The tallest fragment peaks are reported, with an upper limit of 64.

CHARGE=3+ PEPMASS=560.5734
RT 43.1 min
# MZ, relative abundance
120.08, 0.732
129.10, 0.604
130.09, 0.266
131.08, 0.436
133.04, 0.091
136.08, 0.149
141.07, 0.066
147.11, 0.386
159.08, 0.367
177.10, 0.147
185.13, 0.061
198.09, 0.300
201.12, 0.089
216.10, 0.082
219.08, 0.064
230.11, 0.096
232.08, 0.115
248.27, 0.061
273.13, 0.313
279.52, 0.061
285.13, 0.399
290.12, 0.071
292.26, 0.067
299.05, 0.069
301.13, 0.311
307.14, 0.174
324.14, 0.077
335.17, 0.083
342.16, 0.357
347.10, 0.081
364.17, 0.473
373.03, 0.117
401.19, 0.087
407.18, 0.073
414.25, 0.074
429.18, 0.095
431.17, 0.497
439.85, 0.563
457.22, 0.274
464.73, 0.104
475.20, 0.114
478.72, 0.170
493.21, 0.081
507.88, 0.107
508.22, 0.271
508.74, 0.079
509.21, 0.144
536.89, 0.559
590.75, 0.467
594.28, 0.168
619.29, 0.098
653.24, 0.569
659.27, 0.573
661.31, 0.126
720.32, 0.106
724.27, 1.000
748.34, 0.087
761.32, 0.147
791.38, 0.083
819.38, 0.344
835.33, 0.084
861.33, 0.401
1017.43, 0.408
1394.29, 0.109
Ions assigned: y1 +K (147.11), y2 +C[+57.0215] (307.14), y3 +G (364.17), y4 +E (493.21), y5 +C[+57.0215] (653.24), y6 +A (724.27), y7 +H (861.33), y7^2 (431.17), y9 +GV (1017.43), y9^2 (509.21), y10^2 +Y (590.75), y11^2 +H (659.27), y13^2 +GF (761.32), y13^3 (507.88), y14^3 +S (536.89), b2 +AS (159.08), b3 +G (216.10), b7 (720.32), b8 +V (819.38), b9^2 +H (478.72), y1-H2O (129.10), y1-NH3 (130.09), y2-NH3 (290.12), y4-H2O (475.20), b2-H2O (141.07), b3-H2O (198.09), b8-H2O^2 (401.19), a2 (131.08), a8 (791.38), int. AC[+57.0215] (232.08), int. HY-CO (273.13), int. FH (285.13), int. HY (301.13), int. GFH (342.16), int. C[+57.0215]EG (347.10), int. HYGV (457.22), immonium F (120.08), immonium C(cam) (133.04)
Top candidate: ASGFHYGVHAC[+57.0215]EGC[+57.0215]K
Probability correct: 99%
Elemental formula: C71H102N22O22S2; Monoisotopic mass: 1678.6980 Da; Error: +0.2 ppm; Bond coverage: 14 of 14; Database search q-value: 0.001; Measured neutral mass: 1678.698 Da; Order not shown by the fragments: none

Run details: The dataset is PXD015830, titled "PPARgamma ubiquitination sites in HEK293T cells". The sample is from Homo sapiens. Conditions of this sample: strain: HEK293T. The digesting enzyme was trypsin. These spectra were measured on Q Exactive.